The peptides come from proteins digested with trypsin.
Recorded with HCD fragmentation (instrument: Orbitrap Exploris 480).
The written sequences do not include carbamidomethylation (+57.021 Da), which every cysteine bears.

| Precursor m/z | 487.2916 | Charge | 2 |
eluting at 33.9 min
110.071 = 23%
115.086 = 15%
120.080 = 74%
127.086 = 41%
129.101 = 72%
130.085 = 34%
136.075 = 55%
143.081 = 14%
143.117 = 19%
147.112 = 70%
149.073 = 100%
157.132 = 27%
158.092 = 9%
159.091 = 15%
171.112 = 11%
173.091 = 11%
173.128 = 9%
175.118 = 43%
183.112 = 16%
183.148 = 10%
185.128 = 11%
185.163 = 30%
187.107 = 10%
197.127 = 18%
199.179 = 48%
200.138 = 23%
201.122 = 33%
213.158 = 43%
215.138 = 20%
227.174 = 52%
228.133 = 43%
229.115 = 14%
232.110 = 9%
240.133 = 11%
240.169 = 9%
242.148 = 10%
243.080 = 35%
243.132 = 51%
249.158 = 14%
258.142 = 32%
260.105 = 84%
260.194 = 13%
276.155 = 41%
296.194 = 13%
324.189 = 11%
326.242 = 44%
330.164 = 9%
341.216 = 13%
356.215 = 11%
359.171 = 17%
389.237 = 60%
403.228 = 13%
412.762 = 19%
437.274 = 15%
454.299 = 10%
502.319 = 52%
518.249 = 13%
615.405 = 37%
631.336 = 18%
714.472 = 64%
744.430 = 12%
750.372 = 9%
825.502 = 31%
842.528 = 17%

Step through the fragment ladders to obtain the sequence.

The 2+ precursor at m/z 487.2916 corresponds to a neutral mass of 972.569 Da.

The y ions, taken from the C-terminus, build up from water plus a proton (19.018):
y1 147.112: +128.094 = K
y2 276.155: +129.043 = E
y3 389.237: +113.082 = L/I
y4 502.319: +113.082 = L/I
y5 615.405: +113.086 = L/I
y6 714.472: +99.067 = V
y7 842.528: +128.056 = Q
From: last y ion; to: whole peptide (MH+); difference: 131.05 = M

b ions: N-terminus first, starting mass one proton (1.007):
b2 260.105: +259.098 = possibly C(+57.02) + V, or M + Q
b3 359.171: +99.066 = V

This spectrum was matched to MQVILLEK, which has a computed mass of 972.568 Da. Caveat: nothing in these steps tells L from I.

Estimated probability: 99%
Ion assignments: y1-H2O = 129.101, y1-NH3 = 130.085, y1 = 147.112, a2 = 232.110, b2-NH3 = 243.080, y2-H2O = 258.142, b2 = 260.105, y2 = 276.155, internal VIL = 326.242, internal QVI = 341.216, internal LLE = 356.215, b3 = 359.171, y3 = 389.237, y7-H2O++ = 412.762, internal QVIL = 454.299, y4 = 502.319, y5 = 615.405, y6 = 714.472, y7-NH3 = 825.502, y7 = 842.528